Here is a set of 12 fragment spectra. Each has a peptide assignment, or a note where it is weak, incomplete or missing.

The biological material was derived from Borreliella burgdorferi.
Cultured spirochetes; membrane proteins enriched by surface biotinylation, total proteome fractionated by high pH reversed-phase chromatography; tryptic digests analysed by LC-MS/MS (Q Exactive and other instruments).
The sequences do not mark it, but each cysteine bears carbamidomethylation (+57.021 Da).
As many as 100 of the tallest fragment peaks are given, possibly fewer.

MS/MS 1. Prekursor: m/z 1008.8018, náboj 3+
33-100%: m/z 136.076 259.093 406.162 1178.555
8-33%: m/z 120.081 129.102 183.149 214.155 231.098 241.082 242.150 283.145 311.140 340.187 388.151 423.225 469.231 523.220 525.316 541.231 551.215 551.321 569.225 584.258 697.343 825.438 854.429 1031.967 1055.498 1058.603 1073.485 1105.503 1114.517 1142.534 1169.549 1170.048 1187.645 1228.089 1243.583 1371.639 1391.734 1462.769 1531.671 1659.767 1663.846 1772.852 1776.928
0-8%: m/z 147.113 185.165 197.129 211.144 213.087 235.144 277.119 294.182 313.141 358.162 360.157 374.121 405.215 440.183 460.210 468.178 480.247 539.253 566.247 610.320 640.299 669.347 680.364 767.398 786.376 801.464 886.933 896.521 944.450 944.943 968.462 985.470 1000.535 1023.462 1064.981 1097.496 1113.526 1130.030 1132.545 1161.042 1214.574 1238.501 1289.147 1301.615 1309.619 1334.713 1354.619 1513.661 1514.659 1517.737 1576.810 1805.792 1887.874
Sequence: EEFYVPLEEDLKCQTSSNSSEKEFK at M+1
Confidence: firm, 99%
Formula: C131H199N31O49S
Explained intensity: 72%
Bond coverage: 22 of 24
Identified fragments: 1178.56 is y20²⁺, 259.09 is b2, 406.16 is b3, 136.08 is immonium Y, 1531.67 is y13, 120.08 is immonium F, 129.10 is y1-H2O, 388.15 is b3-H2O, 1170.05 is y20-NH3²⁺, 584.26 is internal PLEED, 283.15 is internal FY-CO, 231.10 is a2, 1142.53 is y10, 1169.55 is y20-H2O²⁺, 569.23 is b4, 1659.77 is y14, 311.14 is internal FY, 1243.58 is y11, 697.34 is internal PLEEDL, 241.08 is b2-H2O, 1228.09 is y21²⁺, 183.15 is internal PL-CO, 541.23 is a4, 551.22 is b4-H2O, 551.32 is y4, 1772.85 is y15, 1073.49 is y18²⁺, 1371.64 is y12, 469.23 is internal PLEE, 1055.50 is y9, 340.19 is internal PLE, 854.43 is y7, 423.23 is y3, 211.14 is internal PL, 294.18 is y2, 968.46 is y8, 405.22 is y3-H2O, 680.36 is y5, 1309.62 is y22²⁺, 1130.03 is y19²⁺, 1354.62 is y12-NH3, 358.16 is internal EDL, 1514.66 is y13-NH3, 886.93 is y15²⁺, 197.13 is internal VP, 147.11 is y1, 277.12 is internal EF, 944.94 is y16²⁺ iso1, 767.40 is y6, 539.25 is internal EFYV, 1513.66 is y13-H2O, 1064.98 is y18-NH3²⁺, 1887.87 is y16, 374.12 is internal EED, 440.18 is internal EFY, 944.45 is y16²⁺

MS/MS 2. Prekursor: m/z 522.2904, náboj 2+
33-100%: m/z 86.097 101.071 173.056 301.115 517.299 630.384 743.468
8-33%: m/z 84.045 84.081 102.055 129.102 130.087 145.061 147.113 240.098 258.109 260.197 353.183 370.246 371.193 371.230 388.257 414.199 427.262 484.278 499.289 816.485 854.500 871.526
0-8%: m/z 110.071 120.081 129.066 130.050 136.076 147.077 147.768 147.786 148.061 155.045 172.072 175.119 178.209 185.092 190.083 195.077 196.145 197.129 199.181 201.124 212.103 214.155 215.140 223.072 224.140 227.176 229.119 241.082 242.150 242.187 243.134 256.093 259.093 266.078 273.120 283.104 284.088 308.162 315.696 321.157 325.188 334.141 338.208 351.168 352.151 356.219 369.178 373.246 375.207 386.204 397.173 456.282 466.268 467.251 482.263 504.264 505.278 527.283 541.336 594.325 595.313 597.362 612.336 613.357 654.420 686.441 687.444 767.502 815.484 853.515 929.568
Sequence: [Acetyl]-EQ[Deamidated]IIEQIK
Confidence: tentative, 50%
Runners-up: [Acetyl]-EQIIEQIK at M+1 (tentative, 40%)
The 1 Da shift has two readings: isotope or deamidation.
Identified fragments, assuming the first: 630.38 is y5, 743.47 is y6, 517.30 is y4, 86.10 is immonium L/I, 101.07 is immonium Q, 102.06 is immonium E, 371.19 is internal IEQ, 240.10 is internal EQ-H2O, 147.11 is y1, 84.05 is immonium E-H2O, 258.11 is internal EQ, 499.29 is y4-H2O, 854.50 is y7-H2O, 260.20 is y2, 484.28 is internal IIEQ, 388.26 is y3, 129.10 is y1-H2O, 84.08 is immonium K-NH3, 371.23 is y3-NH3, 130.09 is y1-NH3, 370.25 is y3-H2O, 353.18 is internal IEQ-H2O, 199.18 is internal II-CO, 214.16 is internal QI-CO, 243.13 is internal Q[Deamidated]I, 227.18 is internal II, 242.15 is internal QI, 315.70 is y5²⁺, 356.22 is internal Q[Deamidated]II, 215.14 is internal Q[Deamidated]I-CO, 242.19 is y2-H2O, 613.36 is y5-NH3

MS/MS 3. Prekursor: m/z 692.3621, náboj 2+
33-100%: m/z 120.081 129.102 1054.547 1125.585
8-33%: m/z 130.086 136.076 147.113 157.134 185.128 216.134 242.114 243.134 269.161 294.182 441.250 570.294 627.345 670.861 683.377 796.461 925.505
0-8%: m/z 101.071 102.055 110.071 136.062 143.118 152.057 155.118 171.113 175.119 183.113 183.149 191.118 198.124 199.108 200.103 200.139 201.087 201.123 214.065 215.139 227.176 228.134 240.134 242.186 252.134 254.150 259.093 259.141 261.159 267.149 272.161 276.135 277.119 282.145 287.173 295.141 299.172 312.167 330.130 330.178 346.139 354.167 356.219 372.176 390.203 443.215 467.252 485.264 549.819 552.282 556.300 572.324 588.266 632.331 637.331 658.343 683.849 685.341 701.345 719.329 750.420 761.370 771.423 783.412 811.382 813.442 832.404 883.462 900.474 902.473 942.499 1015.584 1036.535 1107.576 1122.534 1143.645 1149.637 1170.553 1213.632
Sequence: [Acetyl]-SKAEELIEFFK at M+1
Confidence: good, 90%
Formula: C65H99N13O20
Explained intensity: 55%
Bond coverage: 10 of 10
Identified fragments: 129.10 is y1-H2O, 1125.59 is y9, 120.08 is immonium F, 1054.55 is y8, 570.29 is y4, 925.51 is y7, 147.11 is y1, 294.18 is y2, 441.25 is y3, 796.46 is y6, 683.38 is y5, 627.35 is y10²⁺, 130.09 is y1-NH3, 102.06 is a1, 443.22 is internal AEEL, 1036.54 is y8-H2O, 372.18 is internal EEL, 552.28 is y4-H2O, 330.13 is internal AEE, 813.44 is b7, 240.13 is b2-H2O, 485.26 is internal EELI, 1107.58 is y9-H2O, 356.22 is internal ELI, 390.20 is internal IEF, 354.17 is internal EEL-H2O

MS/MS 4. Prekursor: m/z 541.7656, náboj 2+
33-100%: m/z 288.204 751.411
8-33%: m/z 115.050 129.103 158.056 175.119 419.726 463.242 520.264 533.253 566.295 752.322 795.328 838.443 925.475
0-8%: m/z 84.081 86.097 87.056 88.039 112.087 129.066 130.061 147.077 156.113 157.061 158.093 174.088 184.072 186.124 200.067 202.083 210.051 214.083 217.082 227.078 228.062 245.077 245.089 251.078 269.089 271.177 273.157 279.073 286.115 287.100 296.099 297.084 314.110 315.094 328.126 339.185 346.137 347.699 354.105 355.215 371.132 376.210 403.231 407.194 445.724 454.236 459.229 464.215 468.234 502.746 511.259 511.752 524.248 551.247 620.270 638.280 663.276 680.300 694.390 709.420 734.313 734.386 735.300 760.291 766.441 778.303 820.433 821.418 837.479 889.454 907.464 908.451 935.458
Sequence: [Acetyl]-N[Deamidated]SSGKYDLR
Confidence: good, 85%
Formula: C45H71N13O18
Error: +11.7 ppm
Explained intensity: 62%
Bond coverage: 8 of 8
Identified fragments: 288.20 is y2, 751.41 is y6, 566.30 is y4, 838.44 is y7, 925.48 is y8, 463.24 is y8²⁺, 175.12 is y1, 533.25 is parent-NH3²⁺, 419.73 is y7²⁺, 694.39 is y5, 403.23 is y3, 186.12 is internal GK, 84.08 is immonium K-NH3, 376.21 is y6²⁺, 271.18 is y2-NH3, 454.24 is y8-H2O²⁺, 464.22 is internal GKYD, 347.70 is y5²⁺, 158.09 is y1-NH3, 734.39 is y6-NH3, 273.16 is internal SGK, 86.10 is immonium L/I, 820.43 is y7-H2O, 821.42 is y7-NH3, 407.19 is internal KYD, 907.46 is y8-H2O, 339.19 is y5-NH3²⁺, 908.45 is y8-NH3, 112.09 is immonium R-NH3, 88.04 is immonium D, 245.08 is b2, 217.08 is a2

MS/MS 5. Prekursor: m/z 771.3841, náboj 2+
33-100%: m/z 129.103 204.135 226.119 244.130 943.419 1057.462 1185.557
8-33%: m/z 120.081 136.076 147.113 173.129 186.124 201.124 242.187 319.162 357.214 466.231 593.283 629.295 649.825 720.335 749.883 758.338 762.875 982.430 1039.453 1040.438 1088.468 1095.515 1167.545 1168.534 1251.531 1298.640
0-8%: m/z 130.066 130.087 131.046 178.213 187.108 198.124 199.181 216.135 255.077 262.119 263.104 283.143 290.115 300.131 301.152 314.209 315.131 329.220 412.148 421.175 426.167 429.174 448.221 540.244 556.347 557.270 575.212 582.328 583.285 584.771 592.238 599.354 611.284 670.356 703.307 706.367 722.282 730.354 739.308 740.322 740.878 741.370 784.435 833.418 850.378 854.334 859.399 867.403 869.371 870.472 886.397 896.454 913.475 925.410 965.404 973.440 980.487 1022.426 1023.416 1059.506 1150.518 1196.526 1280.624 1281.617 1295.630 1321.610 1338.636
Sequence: [Acetyl]-SIIKNGQEYFDGK at M+1
Confidence: good, 90%
Formula: C69H105N17O23
Explained intensity: 61%
Bond coverage: 12 of 12
Identified fragments: 1057.46 is y9, 1185.56 is y10, 129.10 is y1-H2O, 204.14 is y2, 943.42 is y8, 319.16 is y3, 466.23 is y4, 1298.64 is y11, 629.30 is y5, 593.28 is y10²⁺, 242.19 is internal IK, 1040.44 is y9-NH3, 649.83 is y11²⁺, 1168.53 is y10-NH3, 136.08 is immonium Y, 758.34 is y6, 120.08 is immonium F, 147.11 is y1, 1039.45 is y9-H2O, 1167.55 is y10-H2O, 186.12 is y2-H2O, 429.17 is internal NGQE, 130.09 is y1-NH3, 584.77 is y10-NH3²⁺, 300.13 is internal NGQ, 1281.62 is y11-NH3, 886.40 is y7, 301.15 is y3-H2O, 869.37 is y7-NH3, 740.32 is y6-H2O, 448.22 is y4-H2O, 187.11 is y2-NH3, 315.13 is internal GQE, 426.17 is internal YFD, 706.37 is y12²⁺, 1280.62 is y11-H2O, 925.41 is y8-H2O, 611.28 is y5-H2O, 421.18 is internal QEY, 263.10 is internal FD

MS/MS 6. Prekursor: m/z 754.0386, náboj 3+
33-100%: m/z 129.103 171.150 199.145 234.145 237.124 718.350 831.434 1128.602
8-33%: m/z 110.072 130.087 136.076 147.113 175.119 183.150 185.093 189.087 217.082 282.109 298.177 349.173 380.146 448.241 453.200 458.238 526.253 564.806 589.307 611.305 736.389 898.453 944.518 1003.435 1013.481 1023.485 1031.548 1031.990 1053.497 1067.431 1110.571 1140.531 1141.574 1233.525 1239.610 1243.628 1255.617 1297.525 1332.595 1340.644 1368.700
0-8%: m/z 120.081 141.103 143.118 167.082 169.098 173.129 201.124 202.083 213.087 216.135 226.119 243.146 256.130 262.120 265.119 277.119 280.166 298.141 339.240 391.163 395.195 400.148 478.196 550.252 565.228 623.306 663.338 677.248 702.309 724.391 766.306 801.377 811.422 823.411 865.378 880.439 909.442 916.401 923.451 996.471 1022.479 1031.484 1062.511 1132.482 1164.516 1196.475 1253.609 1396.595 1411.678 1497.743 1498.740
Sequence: VVSESNFEINKN[Deamidated]SSLYVDSK
Confidence: firm, 99%
Formula: C98H154N24O37
Error: +1.5 ppm
Explained intensity: 40%
Bond coverage: 15 of 19
Identified fragments: 171.15 is a2, 129.10 is y1-H2O, 234.15 is y2, 199.15 is b2, 1013.48 is y9, 349.17 is y3, 898.45 is y8, 136.08 is immonium Y, 147.11 is y1, 1255.62 is y11, 611.31 is y5, 448.24 is y4, 1141.57 is y10, 1368.70 is y12, 130.09 is y1-NH3, 1498.74 is y13 iso1, 923.45 is y16²⁺, 216.14 is y2-H2O, 1497.74 is y13, 478.20 is internal ESNF, 120.08 is immonium F, 1022.48 is y18-H2O²⁺, 811.42 is y7, 880.44 is y8-H2O, 391.16 is internal NFE, 1031.48 is y18²⁺, 724.39 is y6

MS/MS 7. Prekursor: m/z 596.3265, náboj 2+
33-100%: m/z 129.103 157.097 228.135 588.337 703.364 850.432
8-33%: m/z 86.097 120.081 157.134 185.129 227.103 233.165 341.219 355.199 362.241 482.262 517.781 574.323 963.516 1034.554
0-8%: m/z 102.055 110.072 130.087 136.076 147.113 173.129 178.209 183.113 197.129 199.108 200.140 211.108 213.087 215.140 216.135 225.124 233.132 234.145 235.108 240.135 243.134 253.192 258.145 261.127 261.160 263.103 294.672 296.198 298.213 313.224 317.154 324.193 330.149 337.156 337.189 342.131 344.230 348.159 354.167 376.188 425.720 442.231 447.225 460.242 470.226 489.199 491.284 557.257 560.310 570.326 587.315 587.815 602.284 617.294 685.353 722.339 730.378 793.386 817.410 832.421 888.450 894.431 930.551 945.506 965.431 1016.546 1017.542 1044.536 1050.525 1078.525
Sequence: [Acetyl]-LALFDPEKSK at M+2
Confidence: good, 90%
Formula: C55H88N12O17
Explained intensity: 70%
Bond coverage: 9 of 9
Identified fragments: 588.34 is y5, 850.43 is y7, 129.10 is y1-H2O, 703.36 is y6, 963.52 is y8, 1034.55 is y9, 86.10 is immonium L/I, 185.13 is internal AL, 355.20 is internal PEK, 362.24 is y3, 157.13 is internal AL-CO, 482.26 is y8²⁺, 120.08 is immonium F, 227.10 is internal PE, 233.17 is internal LF-CO, 517.78 is y9²⁺, 234.15 is y2, 570.33 is y5-H2O, 376.19 is internal LFD, 442.23 is internal PEKS, 447.23 is internal ALFD, 470.23 is internal DPEK, 147.11 is y1, 261.16 is internal LF, 832.42 is y7-H2O, 342.13 is internal DPE, 685.35 is y6-H2O, 425.72 is y7²⁺, 491.28 is y4, 263.10 is internal FD, 489.20 is internal FDPE, 240.14 is internal EK-H2O, 344.23 is y3-H2O, 235.11 is internal FD-CO, 130.09 is y1-NH3, 294.67 is y5²⁺, 216.14 is y2-H2O, 199.11 is internal PE-CO, 258.15 is internal EK, 102.06 is immonium E, 945.51 is y8-H2O, 337.19 is internal PEK-H2O, 1017.54 is y9-H2O iso1, 213.09 is internal DP, 1016.55 is y9-H2O

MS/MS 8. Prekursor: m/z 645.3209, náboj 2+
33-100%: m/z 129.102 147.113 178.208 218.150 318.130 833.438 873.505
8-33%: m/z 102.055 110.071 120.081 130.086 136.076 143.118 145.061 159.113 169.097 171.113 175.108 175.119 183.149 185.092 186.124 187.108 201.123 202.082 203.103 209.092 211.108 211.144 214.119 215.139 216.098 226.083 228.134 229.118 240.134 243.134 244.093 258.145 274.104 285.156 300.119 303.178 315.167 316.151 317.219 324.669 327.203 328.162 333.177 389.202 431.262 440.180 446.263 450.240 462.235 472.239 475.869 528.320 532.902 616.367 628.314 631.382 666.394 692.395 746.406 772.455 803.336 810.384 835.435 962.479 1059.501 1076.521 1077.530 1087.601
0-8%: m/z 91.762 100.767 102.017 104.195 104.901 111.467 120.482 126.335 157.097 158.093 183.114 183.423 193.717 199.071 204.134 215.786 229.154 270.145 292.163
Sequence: [Acetyl]-GLNESDSLNVAK at M+1
Confidence: good, 90%
Runners-up: [Acetyl]-GLN[Deamidated]ESDSLNVAK (speculative, 5%)
The 1 Da shift has two readings: isotope or deamidation.
Formula: C53H89N15O22
Explained intensity: 28%
Bond coverage: 9 of 11
Identified fragments, assuming the first: 129.10 is y1-H2O, 833.44 is y8, 147.11 is y1, 218.15 is y2, 130.09 is y1-NH3, 962.48 is y9, 746.41 is y7, 1077.53 is y10 iso1, 1076.52 is y10, 1059.50 is y10-NH3, 102.06 is immonium E, 631.38 is y6, 431.26 is y4, 317.22 is y3, 201.12 is y2-NH3

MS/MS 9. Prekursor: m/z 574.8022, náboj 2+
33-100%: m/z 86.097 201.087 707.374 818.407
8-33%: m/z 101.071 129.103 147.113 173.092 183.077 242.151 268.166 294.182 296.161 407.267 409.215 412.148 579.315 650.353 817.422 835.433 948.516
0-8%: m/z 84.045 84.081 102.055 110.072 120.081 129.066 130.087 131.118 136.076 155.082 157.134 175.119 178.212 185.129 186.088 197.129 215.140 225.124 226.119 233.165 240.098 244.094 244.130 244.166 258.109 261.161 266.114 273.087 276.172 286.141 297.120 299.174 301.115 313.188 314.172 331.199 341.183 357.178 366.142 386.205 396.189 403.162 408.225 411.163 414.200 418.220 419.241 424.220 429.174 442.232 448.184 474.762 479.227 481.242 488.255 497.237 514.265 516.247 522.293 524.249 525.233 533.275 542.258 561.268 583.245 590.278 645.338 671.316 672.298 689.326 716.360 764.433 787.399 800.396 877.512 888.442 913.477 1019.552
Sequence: unassigned

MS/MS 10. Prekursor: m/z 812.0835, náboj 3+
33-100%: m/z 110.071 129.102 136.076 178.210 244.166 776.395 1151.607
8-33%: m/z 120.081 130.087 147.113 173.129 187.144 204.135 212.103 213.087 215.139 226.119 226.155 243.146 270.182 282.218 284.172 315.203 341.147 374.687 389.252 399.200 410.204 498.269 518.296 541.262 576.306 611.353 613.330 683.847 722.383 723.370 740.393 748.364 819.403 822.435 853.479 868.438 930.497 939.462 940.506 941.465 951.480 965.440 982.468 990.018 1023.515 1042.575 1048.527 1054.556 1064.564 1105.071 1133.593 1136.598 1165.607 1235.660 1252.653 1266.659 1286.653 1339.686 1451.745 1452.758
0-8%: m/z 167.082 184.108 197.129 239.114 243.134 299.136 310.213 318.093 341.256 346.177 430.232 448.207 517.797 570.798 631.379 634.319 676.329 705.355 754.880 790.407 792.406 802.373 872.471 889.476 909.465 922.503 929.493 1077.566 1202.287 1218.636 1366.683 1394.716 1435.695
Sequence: [Acetyl]-YKGEIN[Deamidated]AYLSTPNSLEIVDHK
Confidence: good, 85%
Runners-up: [Acetyl]-YKGEINAYLSTPNSLEIVDHK at M+1 (speculative, 5%)
The 1 Da shift has two readings: isotope or deamidation.
Formula: C109H168N26O37
Error: +9.2 ppm
Explained intensity: 40%
Bond coverage: 14 of 20
Identified fragments, assuming the first: 129.10 is y1-H2O, 1151.61 is y10, 136.08 is immonium Y, 110.07 is immonium H, 576.31 is y10²⁺, 284.17 is y2, 1339.69 is y12, 1054.56 is y9, 723.37 is y6-NH3, 147.11 is y1, 611.35 is y5, 740.39 is y6, 1252.65 is y11, 940.51 is y8, 1133.59 is y10-H2O, 399.20 is y3, 853.48 is y7, 541.26 is internal PNSLE, 410.20 is b7²⁺, 130.09 is y1-NH3, 498.27 is y4, 1452.76 is y13, 722.38 is y6-H2O, 299.14 is internal PNS, 802.37 is b7-NH3, 922.50 is y8-H2O

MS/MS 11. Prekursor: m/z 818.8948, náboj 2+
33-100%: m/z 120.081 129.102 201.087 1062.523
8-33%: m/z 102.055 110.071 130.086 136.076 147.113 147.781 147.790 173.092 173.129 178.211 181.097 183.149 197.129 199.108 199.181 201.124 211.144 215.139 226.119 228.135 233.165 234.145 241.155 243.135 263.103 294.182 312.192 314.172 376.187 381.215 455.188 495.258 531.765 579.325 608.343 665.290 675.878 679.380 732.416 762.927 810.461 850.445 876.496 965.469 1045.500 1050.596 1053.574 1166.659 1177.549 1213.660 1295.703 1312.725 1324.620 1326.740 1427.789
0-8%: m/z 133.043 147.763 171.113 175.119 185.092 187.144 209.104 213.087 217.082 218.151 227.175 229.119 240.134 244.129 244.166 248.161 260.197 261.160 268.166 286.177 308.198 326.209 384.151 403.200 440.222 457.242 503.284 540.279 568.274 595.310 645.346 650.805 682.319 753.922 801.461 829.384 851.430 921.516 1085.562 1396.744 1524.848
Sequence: AEIFNPN[Deamidated]GNALNFSK
Confidence: fair, 65%
Runners-up: AEIFNPNGN[Deamidated]ALNFSK (speculative, 20%)
Localization is not certain.
Identified fragments, assuming the first: 1062.52 is y10, 201.09 is b2, 129.10 is y1-H2O, 120.08 is immonium F, 147.11 is y1, 173.09 is a2, 314.17 is b3, 495.26 is y4, 679.38 is y6, 850.45 is y8, 130.09 is y1-NH3, 965.47 is y9, 531.77 is y10²⁺, 234.15 is y2, 1045.50 is y10-NH3, 102.06 is immonium E, 381.22 is y3, 455.19 is internal PN[Deamidated]GNA, 608.34 is y5, 384.15 is internal NPN[Deamidated]G, 286.18 is a3, 568.27 is internal PN[Deamidated]GNAL

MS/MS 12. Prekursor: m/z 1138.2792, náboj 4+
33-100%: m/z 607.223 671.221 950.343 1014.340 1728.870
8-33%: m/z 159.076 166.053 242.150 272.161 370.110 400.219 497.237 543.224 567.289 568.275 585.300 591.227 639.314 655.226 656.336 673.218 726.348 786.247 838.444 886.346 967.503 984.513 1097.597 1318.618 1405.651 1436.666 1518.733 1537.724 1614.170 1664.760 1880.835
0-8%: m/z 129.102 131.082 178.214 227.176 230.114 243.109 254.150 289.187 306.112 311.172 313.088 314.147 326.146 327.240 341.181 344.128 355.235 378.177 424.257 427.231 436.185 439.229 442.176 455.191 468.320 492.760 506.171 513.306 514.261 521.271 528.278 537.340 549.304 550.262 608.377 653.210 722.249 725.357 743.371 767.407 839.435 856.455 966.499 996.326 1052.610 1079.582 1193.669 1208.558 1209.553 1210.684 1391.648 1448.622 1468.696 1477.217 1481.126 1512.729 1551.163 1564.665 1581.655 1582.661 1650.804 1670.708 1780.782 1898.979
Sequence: unassigned